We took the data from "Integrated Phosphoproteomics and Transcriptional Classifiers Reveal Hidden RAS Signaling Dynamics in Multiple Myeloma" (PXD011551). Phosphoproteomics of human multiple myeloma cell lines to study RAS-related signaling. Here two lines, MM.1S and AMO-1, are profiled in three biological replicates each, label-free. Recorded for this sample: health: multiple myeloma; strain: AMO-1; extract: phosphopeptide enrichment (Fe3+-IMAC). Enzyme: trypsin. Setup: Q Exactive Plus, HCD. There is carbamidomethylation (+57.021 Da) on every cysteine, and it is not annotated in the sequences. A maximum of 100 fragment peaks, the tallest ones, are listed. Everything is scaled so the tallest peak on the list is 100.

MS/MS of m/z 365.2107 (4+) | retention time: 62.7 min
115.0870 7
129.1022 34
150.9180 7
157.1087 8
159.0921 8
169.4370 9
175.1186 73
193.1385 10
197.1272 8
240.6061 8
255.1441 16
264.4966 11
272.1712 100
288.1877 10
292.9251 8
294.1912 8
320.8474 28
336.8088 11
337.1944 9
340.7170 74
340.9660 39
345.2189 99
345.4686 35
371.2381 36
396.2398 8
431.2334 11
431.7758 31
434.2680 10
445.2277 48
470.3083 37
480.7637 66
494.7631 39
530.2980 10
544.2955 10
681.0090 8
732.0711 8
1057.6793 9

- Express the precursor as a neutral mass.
  The value is 1456.814 Da, the product of (m/z − 1.00728) and 4.

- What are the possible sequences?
  RRS(ph)VRPGVVVPR - 99%

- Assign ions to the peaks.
  272.1712 is y2 | 340.7170 is parent-H3PO4++++ | 175.1186 is y1 | 445.2277 is b7++ | 494.7631 is b8++ | 340.9660 is parent-H3PO4++++ 13C | 470.3083 is y4 | 371.2381 is y3 | 255.1441 is y2-NH3 | 544.2955 is b9++ | 396.2398 is b7-H3PO4++ | 157.1087 is b2++ | 197.1272 is int. VP | 240.6061 is b3++

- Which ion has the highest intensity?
  The ion y2 gives the peak at m/z 272.1712; it corresponds to the last 2 residues (PR), charge 1+.

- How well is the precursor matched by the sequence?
  That is an error of -0.2 ppm, since the calculated m/z is 365.2108.

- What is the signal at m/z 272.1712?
  The peak at m/z 272.1712 is y2: the last 2 residues (PR), charge 1+.

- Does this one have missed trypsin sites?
  2, namely after R1 and R2.